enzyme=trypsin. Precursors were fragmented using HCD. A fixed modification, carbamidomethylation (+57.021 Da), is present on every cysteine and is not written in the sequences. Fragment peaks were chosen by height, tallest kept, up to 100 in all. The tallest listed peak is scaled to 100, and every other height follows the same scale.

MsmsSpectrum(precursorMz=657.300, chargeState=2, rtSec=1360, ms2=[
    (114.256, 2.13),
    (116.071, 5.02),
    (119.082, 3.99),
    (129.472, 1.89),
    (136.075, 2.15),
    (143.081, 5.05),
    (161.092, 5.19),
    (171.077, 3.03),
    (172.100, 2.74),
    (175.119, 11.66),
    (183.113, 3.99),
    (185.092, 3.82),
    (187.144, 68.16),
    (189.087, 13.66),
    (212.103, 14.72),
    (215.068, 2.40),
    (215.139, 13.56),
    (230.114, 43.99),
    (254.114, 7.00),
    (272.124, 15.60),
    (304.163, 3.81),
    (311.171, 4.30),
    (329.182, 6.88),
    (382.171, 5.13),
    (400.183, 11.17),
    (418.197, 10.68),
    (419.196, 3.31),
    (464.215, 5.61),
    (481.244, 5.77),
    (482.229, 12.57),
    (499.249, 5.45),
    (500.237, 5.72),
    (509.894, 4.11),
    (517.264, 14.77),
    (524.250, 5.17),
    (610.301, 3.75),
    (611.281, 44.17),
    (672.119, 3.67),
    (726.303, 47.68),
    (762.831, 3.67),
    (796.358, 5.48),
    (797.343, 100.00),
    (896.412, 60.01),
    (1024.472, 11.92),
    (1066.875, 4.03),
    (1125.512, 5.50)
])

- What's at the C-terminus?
  Arginine, written R.

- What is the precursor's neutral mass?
  1312.585 Da, calculated as (m/z − 1.00728) × 2.

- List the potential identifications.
  STTQVADSGYQ[Deamidated]R [very high, 99%]

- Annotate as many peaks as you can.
  136.075 (imm Y), 161.092 (a2+), 171.077 (b2-H2O+), 175.119 (y1+), 189.087 (b2+), 212.103 (internal TQ-H2O), 230.114 (internal TQ), 272.124 (b3-H2O+), 304.163 (y2+), 311.171 (internal TQV-H2O), 329.182 (internal TQV), 400.183 (b4-H2O+), 418.197 (b4+), 499.249 (b5-H2O+), 500.237 (b5-NH3+), 517.264 (b5+), 524.250 (y4+), 611.281 (y5+), 726.303 (y6+), 797.343 (y7+), 896.412 (y8+), 1024.472 (y9+), 1125.512 (y10+)

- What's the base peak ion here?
  The m/z 797.343 peak is y7+, meaning the last 7 residues (ADSGYQR), charge 1+.

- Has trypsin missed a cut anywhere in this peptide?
  Missed sites: 0.